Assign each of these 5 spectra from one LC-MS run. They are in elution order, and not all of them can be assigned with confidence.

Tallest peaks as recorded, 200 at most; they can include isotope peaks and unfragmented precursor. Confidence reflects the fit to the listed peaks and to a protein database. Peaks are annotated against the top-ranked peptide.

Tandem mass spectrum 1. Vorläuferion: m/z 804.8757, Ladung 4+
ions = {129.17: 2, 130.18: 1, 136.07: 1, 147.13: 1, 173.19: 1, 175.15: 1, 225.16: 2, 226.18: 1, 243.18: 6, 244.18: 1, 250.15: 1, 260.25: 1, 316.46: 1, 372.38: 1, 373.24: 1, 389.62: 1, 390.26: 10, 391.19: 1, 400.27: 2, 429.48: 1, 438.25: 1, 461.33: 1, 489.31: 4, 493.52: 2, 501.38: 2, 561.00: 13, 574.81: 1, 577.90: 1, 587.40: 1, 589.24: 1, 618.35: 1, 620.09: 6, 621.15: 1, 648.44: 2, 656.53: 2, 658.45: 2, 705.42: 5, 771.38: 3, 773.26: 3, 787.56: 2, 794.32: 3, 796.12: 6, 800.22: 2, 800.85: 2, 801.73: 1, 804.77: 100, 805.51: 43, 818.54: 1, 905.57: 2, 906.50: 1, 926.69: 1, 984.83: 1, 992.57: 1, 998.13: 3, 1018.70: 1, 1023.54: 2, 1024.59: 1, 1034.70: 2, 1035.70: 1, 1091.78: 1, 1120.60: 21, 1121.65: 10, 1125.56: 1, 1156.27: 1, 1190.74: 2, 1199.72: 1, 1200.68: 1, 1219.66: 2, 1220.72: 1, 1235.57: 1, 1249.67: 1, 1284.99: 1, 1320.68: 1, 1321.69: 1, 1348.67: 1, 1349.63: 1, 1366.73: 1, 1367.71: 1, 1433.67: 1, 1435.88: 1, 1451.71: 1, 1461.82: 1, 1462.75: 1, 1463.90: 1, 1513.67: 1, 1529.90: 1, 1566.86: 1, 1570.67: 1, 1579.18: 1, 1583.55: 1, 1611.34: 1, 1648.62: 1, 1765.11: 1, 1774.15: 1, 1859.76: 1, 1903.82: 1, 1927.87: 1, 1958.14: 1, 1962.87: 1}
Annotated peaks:
  175.15 y1 +R
  400.27 y3 +PQ
  501.38 y4 +T
  648.44 y5 +F
  705.42 y6 +G
  818.54 y7 +L
  905.57 y8 +S
  1249.67 y11 +SQE
  1320.68 y12 +A
  1451.71 y13 +M
  998.13 y26^3
  225.16 b2 +SH
  438.25 b4 +GR
  429.48 b8^2
  493.52 b9^2 +Q
  574.81 b10^2 +Y
  1091.78 b19^2
  1156.27 b20^2 +E
  771.38 b20^3
  1199.72 b21^2 +S
  1018.70 b18-18^2
  1190.74 b21-18^2
  1120.60 a10
  136.07 imm Y
  906.50 y8 M+1
  1321.69 y12 M+1
Call: SHGRPPPQQYYNSDHMASQESLGFTPQR selected as M+1
Posterior probability: 0.95
Could also be: n/a

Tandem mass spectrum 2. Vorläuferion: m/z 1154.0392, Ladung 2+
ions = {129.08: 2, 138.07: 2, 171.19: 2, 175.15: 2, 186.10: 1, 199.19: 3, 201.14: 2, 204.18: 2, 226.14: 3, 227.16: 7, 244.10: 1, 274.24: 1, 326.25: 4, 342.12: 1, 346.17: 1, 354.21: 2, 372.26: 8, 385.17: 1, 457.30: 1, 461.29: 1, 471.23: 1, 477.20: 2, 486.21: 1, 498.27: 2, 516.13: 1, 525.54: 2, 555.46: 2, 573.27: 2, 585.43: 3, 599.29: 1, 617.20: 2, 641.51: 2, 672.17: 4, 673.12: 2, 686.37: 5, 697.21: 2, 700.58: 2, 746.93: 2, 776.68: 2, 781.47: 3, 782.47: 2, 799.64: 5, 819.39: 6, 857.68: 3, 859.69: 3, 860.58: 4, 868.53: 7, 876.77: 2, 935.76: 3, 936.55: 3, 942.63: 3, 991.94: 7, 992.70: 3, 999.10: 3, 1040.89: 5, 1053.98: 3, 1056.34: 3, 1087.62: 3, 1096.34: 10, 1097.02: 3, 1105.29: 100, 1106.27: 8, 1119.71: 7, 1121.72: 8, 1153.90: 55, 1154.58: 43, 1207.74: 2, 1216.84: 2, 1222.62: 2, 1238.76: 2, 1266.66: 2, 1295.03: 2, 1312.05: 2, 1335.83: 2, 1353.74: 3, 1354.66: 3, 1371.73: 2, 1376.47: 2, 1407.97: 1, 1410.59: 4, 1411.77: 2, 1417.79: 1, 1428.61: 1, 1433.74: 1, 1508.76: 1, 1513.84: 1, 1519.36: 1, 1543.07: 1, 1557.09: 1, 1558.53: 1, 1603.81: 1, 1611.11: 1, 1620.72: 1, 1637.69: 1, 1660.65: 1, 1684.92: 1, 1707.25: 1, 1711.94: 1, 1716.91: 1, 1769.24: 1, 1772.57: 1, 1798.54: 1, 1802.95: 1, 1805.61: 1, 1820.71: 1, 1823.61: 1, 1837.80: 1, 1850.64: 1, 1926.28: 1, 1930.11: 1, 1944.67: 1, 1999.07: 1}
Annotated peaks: nothing assigned
Call: none found

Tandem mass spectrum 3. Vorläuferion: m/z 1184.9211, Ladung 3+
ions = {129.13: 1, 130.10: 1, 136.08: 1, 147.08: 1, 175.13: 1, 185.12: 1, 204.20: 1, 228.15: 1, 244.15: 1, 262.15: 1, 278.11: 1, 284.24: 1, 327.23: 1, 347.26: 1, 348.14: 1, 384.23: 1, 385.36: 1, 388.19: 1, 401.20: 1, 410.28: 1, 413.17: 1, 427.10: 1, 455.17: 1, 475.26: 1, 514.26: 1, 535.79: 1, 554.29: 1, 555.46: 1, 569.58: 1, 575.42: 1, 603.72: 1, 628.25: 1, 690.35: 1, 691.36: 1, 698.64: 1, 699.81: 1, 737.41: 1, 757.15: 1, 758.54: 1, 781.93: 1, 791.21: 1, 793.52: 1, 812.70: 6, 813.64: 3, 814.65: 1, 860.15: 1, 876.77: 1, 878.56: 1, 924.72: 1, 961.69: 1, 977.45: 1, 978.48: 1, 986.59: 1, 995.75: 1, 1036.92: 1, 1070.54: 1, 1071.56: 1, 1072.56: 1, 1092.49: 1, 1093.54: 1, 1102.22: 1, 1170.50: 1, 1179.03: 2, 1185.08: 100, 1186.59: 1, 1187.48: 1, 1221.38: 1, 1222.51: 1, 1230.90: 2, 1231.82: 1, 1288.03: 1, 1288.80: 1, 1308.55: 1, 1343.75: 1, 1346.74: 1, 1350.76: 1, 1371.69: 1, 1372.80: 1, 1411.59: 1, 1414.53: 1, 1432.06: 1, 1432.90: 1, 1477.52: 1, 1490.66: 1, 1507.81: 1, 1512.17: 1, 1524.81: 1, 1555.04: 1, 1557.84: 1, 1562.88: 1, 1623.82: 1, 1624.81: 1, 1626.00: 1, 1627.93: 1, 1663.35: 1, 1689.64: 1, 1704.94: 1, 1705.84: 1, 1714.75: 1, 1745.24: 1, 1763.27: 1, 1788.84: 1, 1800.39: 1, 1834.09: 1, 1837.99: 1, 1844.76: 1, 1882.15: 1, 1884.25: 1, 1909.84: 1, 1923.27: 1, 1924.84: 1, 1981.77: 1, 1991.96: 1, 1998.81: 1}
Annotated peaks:
  175.13 y1 +R
  401.20 y3 +PE
  781.93 y15^2
  860.15 y16^2 +R
  924.72 y17^2 +E
  1102.22 y20^2 +LIE
  1230.90 y23^2 +AGE
  1288.03 y24^2 +D
  1432.06 y27^2 +TAD
  228.15 b2 +AR
  575.42 b5 +AFE
  690.35 b6 +D
  977.45 b9 +TAD
  995.75 b18^2
  1371.69 b26^2
  384.23 y3-17
  793.52 y7-17
  1350.76 y13-18
  986.59 b18-18^2
  1179.03 precursor-18^3
  691.36 b6 M+1
  978.48 b9 M+1
Call: ARAFEDTADDAGELIEERPPFPAATAPLAQPER selected as M+1
Posterior probability: 0.99
Could also be: n/a

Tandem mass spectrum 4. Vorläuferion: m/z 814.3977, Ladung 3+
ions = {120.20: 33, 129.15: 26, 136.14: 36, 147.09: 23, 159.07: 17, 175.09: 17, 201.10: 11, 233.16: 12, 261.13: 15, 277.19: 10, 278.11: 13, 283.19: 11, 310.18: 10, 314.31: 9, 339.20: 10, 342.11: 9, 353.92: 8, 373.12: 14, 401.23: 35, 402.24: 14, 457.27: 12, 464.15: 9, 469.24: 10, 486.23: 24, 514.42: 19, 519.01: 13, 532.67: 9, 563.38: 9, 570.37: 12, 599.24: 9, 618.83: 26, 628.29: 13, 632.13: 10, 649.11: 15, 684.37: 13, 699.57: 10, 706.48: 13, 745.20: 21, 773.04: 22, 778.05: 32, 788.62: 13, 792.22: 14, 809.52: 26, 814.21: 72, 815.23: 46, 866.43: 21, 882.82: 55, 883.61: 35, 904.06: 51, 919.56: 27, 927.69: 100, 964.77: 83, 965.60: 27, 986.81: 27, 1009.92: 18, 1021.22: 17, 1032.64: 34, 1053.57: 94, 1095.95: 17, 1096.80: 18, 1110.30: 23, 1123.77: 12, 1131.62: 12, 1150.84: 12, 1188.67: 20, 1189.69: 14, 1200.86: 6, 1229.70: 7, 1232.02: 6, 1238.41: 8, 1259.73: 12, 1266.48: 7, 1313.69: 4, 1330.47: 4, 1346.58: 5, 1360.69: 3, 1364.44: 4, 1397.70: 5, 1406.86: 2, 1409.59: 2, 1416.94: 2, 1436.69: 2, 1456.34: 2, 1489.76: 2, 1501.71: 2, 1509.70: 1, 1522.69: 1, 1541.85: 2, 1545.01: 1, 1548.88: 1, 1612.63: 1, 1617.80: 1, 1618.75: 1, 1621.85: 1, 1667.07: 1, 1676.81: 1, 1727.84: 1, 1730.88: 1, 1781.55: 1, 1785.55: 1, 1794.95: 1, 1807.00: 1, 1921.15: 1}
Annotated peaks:
  147.09 y1 +K
  278.11 y2 +M
  464.15 y4 +GE
  706.48 y6 +NK
  353.92 y6^2
  919.56 y8 +VN
  1032.64 y9 +I
  1131.62 y10 +V
  1188.67 y11 +G
  1259.73 y12 +A
  745.20 y14^2 +DN
  1617.80 y15 +E
  809.52 y15^2
  882.82 y16^2 +F
  964.77 y17^2 +Y
  1021.22 y18^2 +L
  401.23 b4
  514.42 b5 +L
  1522.69 b14
  1621.85 b15 +V
  129.15 y1-18
  261.13 y2-17
  120.20 imm F
  136.14 imm Y
  1189.69 y11 M+1
  1618.75 y15 M+1
Call: D[-18.0106]GVFLYFEDNAGVIVNNKGEMK
Posterior probability: 0.85
Could also be: n/a

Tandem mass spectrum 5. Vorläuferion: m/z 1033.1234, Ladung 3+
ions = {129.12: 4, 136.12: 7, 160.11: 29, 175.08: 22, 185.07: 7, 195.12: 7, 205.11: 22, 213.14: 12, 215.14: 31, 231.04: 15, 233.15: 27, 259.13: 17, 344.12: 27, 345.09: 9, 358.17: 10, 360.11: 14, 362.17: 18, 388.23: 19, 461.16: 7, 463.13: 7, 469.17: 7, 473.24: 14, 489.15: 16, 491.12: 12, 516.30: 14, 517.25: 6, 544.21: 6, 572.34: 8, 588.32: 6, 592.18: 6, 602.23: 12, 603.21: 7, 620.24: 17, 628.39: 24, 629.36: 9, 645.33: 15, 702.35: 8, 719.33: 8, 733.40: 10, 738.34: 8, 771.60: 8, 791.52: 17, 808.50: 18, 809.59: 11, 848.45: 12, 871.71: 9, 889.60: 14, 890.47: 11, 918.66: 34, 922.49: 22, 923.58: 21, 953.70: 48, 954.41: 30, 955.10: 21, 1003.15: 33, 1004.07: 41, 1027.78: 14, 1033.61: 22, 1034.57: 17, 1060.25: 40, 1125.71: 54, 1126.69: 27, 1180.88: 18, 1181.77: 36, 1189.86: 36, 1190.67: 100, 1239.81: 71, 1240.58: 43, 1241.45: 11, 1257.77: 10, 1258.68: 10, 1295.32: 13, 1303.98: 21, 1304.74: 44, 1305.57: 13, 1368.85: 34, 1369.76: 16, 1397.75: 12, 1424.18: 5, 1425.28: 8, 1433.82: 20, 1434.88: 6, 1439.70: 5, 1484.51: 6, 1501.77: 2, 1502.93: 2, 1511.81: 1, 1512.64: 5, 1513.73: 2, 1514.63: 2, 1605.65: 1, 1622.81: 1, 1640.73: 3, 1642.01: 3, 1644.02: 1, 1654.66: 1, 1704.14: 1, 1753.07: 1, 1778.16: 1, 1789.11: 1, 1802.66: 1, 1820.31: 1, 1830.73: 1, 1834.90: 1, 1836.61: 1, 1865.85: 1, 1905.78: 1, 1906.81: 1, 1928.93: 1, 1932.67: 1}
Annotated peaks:
  175.08 y1 +R
  516.30 y4 +ELV
  645.33 y5 +E
  808.50 y6 +Y
  922.49 y7 +N
  1397.75 y12
  1512.64 y13 +D
  918.66 y16^2 +GHE
  953.70 y17^2 +A
  1003.15 y18^2 +V
  1060.25 y19^2 +L
  1125.71 y20^2 +M
  1189.86 y21^2 +E
  1239.81 y22^2 +V
  1303.98 y23^2 +E
  1368.85 y24^2 +E
  233.15 b2 +MT
  362.17 b3 +E
  491.12 b4 +E
  620.24 b5 +E
  719.33 b6 +V
  848.45 b7 +E
  628.39 y5-17
  791.52 y6-17
  1295.32 y23-18^2
  1424.18 y25-18^2
  215.14 b2-18
  344.12 b3-18
  473.24 b4-18
  602.23 b5-18
  205.11 a2
  463.13 a4
  592.18 a5
  136.12 imm Y
  517.25 y4 M+1
  629.36 y5-17 M+1
  809.59 y6 M+1
  1513.73 y13 M+1
Call: MTEEEVEMLVAGHEDSN[+0.9840]GCINYEELVR
Posterior probability: 0.80
Could also be: MTEEEVEMLVAGHEDSNGCIN[+0.9840]YEELVR, probability 0.10

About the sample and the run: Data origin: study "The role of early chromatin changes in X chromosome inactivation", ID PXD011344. The sample was taken from Mus musculus. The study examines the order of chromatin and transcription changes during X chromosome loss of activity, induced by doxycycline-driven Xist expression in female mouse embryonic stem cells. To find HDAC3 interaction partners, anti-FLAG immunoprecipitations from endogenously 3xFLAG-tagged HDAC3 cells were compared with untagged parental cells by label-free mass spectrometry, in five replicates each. Recorded for this sample: strain: TX1072 female embryonic stem cell line or derived clone; material: embryonic stem cell nuclear extract; extract: anti-FLAG immunoprecipitation, on-bead digest. Proteins were subjected to digestion with trypsin. Data were collected with HCD fragmentation on Orbitrap Fusion. Low-resolution MS/MS; allow 0.5 m/z on fragment masses.